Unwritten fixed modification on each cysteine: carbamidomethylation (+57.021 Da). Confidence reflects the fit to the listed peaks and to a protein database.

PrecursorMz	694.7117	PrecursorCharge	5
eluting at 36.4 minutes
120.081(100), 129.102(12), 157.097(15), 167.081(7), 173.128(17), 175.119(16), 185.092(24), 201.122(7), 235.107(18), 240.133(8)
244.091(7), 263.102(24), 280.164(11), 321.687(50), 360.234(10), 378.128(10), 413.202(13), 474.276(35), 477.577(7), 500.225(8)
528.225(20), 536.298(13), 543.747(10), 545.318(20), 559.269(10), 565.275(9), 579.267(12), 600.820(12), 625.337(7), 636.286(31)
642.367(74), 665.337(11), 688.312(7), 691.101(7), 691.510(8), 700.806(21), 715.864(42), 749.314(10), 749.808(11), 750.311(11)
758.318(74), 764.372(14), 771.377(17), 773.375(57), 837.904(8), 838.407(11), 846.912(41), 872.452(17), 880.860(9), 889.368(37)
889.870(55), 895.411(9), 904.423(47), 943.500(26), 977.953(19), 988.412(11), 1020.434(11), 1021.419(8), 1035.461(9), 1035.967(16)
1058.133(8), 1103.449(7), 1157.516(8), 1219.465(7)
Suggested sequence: PSIDDSRPMSANEDFDFDTEEKATEPANGKR
Certainty: confident
Chemical formula: C144H221N41O57S | Calculated monoisotopic mass: 3468.5376 Da | Precursor error: -4.4 ppm | Bond coverage: 24 of 30 | Species: Homo sapiens | Precursor neutral mass: 3468.522 Da
Fragment ions:
175.12  y1
360.23  y3
474.28  y4
545.32  y5
642.37  y6
321.69  y6++
872.45  y8
943.50  y9
536.30  y10++
600.82  y11++
665.34  y12++
715.86  y13++
477.58  y13+++
773.38  y14++
846.91  y15++
904.42  y16++
977.95  y17++
1035.46  y18++
1058.13  y28+++
185.09  b2
413.20  b4
528.23  b5
500.23  b9++
543.75  b10++
1157.52  b11
579.27  b11++
636.29  b12++
700.81  b13++
758.32  b14++
889.37  b16++
625.34  y6-NH3
764.37  y14-H2O++
837.90  y15-H2O++
838.41  y15-NH3++
895.41  y16-H2O++
167.08  b2-H2O
280.16  b3-H2O
749.31  b14-H2O++
749.81  b14-NH3++
880.86  b16-NH3++
157.10  a2
691.10  precursor-H2O^5
173.13  int. SI-CO
201.12  int. SI
235.11  int. DF-CO
244.09  int. NE
263.10  int. DF
378.13  int. DFD
120.08  imm F
750.31  b14-NH3++ iso1
889.87  b16++ iso1
1035.97  y18++ iso1

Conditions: Sample origin: Homo sapiens. The proteins had been digested by trypsin. MS2 fragmentation method: HCD.